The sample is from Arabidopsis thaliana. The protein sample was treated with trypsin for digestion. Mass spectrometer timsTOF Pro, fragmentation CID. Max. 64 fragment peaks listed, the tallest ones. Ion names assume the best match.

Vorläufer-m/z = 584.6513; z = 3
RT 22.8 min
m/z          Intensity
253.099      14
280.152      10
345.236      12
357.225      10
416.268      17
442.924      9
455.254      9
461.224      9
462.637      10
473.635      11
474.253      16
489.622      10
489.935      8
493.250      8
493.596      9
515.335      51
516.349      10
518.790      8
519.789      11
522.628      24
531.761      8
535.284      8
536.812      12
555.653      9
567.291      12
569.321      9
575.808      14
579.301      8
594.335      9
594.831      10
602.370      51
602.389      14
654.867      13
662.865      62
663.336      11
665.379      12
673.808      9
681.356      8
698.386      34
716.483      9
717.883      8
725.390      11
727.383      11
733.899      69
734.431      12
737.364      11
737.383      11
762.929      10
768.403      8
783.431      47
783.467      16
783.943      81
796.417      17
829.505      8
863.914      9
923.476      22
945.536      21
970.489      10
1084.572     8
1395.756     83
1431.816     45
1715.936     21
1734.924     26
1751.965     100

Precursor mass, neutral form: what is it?
1750.932 Da, the result of (m/z minus 1.00728) times 3.

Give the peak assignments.
* 1751.965 = precursor
* 1395.756 = y13
* 733.899 = y14^2
* 662.865 = y12^2
* 515.335 = y5
* 602.370 = y6
* 783.431 = y15^2
* 698.386 = y7-H2O
* 522.628 = y15^3
* 923.476 = b9
* 416.268 = y4
* 575.808 = b11^2
* 567.291 = b11-NH3^2
* 536.812 = y10^2
* 345.236 = y3
* 725.390 = y14-NH3^2
* 594.831 = y11^2 isotope
* 357.225 = b4
* 594.335 = y11^2
* 555.653 = y16^3
* 829.505 = y8
* 518.790 = b10^2

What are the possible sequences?
SVVAAHDKDINSVAVAR
ID confidence: 0.99